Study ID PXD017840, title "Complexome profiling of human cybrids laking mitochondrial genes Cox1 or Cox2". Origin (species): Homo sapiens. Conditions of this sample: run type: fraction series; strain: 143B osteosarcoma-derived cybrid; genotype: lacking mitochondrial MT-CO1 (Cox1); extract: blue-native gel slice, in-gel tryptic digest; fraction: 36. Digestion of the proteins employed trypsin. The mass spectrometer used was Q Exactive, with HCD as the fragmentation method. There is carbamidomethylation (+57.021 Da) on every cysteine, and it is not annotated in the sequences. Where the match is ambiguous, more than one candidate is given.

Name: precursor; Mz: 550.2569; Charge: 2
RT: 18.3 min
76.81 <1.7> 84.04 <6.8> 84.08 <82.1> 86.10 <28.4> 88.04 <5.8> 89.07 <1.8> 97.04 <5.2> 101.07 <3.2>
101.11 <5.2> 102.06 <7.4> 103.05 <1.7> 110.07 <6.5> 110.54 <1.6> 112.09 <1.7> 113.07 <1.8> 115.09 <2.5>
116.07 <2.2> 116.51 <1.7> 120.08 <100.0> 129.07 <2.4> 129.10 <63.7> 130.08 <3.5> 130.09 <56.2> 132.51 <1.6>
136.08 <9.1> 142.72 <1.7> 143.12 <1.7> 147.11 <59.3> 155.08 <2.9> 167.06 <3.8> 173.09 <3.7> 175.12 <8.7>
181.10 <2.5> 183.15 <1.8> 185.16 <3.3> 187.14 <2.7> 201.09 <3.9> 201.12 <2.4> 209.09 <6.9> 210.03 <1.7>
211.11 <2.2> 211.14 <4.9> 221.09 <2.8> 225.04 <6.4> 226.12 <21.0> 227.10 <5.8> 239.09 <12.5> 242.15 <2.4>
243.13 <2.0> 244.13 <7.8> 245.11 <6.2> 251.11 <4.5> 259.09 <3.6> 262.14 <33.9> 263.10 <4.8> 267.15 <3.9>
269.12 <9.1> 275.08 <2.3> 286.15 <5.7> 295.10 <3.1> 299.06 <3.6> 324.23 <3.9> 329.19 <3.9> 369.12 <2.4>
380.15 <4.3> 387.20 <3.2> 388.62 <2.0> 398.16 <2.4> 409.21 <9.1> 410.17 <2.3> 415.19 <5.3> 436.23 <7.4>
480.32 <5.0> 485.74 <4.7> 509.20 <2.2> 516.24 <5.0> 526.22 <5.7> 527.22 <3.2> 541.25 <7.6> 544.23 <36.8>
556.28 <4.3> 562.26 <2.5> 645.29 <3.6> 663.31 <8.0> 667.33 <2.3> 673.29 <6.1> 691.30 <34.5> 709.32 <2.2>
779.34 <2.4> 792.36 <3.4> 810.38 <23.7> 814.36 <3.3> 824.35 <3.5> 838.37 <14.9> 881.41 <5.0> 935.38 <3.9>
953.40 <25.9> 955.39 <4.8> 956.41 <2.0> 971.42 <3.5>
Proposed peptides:
1) QDGYVQFDK	65%
2) something else	35%
Observed mass: 1098.499 Da
Ion assignments: 84.04 is imm. Q-NH3, 84.08 is imm. K-NH3, 88.04 is imm. D, 101.07 is a1, 101.11 is imm. K, 120.08 is imm. F, 129.10 is y1-H2O, 130.09 is y1-NH3, 136.08 is imm. Y, 147.11 is y1, 244.13 is y2-H2O, 245.11 is y2-NH3, 262.14 is y2, 263.10 is int(FD), 409.21 is y3, 541.25 is precursor-H2O(2+), 663.31 is a6, 673.29 is b6-H2O, 691.30 is b6, 810.38 is a7, 838.37 is b7, 935.38 is b8-H2O, 953.40 is b8